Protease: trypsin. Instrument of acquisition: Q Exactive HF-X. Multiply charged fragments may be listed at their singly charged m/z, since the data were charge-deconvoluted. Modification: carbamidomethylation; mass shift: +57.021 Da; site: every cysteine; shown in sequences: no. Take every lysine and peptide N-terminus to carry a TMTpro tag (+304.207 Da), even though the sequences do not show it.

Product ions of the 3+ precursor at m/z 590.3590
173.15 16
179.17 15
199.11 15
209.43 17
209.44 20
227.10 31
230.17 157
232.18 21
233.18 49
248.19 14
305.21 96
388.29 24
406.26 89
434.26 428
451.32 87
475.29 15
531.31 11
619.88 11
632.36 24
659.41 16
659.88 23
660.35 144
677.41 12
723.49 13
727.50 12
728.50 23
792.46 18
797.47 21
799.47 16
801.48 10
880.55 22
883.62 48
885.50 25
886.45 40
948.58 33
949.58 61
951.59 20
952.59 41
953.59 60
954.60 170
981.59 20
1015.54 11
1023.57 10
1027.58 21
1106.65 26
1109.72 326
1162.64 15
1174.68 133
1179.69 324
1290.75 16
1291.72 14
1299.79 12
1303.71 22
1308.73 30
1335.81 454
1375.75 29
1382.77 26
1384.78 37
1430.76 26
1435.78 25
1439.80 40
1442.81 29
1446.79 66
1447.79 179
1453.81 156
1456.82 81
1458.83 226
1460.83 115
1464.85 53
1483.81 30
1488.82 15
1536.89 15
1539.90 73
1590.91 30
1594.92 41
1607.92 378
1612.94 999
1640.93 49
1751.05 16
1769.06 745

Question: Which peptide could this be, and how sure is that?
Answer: EPEPEKK
Confidence: very likely

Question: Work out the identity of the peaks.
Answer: 305.21 = tag ion; 406.26 = a1; 434.26 = b1; 451.32 = y1; 531.31 = b2; 619.88 = y5²⁺; 632.36 = a3; 659.41 = y6-H2O²⁺; 659.88 = b6²⁺; 660.35 = b3; 883.62 = y2; 885.50 = internal PEPEK; 886.45 = b5; 1109.72 = y4; 1335.81 = y6; 1769.06 = precursor